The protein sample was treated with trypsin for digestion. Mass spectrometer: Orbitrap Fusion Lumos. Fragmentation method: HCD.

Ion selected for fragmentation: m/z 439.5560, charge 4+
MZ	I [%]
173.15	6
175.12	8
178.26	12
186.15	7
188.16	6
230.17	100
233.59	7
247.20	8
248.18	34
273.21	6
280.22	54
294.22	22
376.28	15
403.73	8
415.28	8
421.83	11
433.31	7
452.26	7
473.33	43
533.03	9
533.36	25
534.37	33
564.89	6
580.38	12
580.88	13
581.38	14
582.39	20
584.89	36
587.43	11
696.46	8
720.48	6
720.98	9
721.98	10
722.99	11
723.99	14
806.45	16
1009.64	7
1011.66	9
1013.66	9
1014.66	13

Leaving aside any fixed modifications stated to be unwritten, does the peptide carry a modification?
Yes, the peptide has a TMT 6/10/11-plex tag on the N-terminus, a TMT 6/10/11-plex tag on K1, a TMT 6/10/11-plex tag on K4 and a TMT 6/10/11-plex tag on K7.

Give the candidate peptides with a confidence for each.
[TMT6plex]-K[TMT6plex]PLK[TMT6plex]QPK[TMT6plex]
P(correct): 90%
Could also be: none close

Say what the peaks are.
* 376.28 = y1
* 473.33 = y2
* 584.89 = y6(2+)
* 587.43 = b1
* 294.22 = b1(2+)
* 230.17 = intact tag

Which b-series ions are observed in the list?
b1.

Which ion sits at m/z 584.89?
At m/z 584.89 the ion is y6(2+), which denotes the last 6 residues (PLKQPK), charge 2+.

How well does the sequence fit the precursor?
Against the calculated m/z of 439.5561, the error is -0.3 ppm.

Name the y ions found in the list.
y1, y2 and y6.